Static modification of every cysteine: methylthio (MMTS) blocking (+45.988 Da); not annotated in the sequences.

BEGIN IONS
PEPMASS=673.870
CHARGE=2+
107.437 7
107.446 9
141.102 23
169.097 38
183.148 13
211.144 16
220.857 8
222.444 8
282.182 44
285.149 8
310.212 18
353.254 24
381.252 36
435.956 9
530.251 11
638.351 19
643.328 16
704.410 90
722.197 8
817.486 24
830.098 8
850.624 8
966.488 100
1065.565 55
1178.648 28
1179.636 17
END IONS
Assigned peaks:
704.410 → y6
817.486 → y7
966.488 → y8
1065.565 → y9
1178.648 → y10
638.351 → y11^2
169.097 → b2
282.182 → b3
381.252 → b4
530.251 → b5
643.328 → b6
141.102 → a2
353.254 → a4
183.148 → int PL-CO
211.144 → int PL
310.212 → int PLV
Assignment: APLVCLPVFVSR (prob. 0.99)
Modified residues: only the fixed ones
Matched intensity: 86%
Backbone bonds with an ion: 6 of 11
Protein: Ester hydrolase C11orf54 (C11orf54, Q9H0W9)
Protein positions: 245-256
Organism: Homo sapiens
Neutral mass: 1345.725 Da
Order not fixed by the main ion series: P7-R12

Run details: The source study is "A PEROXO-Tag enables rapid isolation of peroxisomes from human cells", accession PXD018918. The sample material stems from Homo sapiens. The sample: strain: HEK293T; material: whole-cell lysate; extract: none (whole-cell digest); pool: Control-PEROXO and HA-PEROXO cells combined, high pH fractionated. The digestion used trypsin. Spectrometer: Q Exactive HF-X.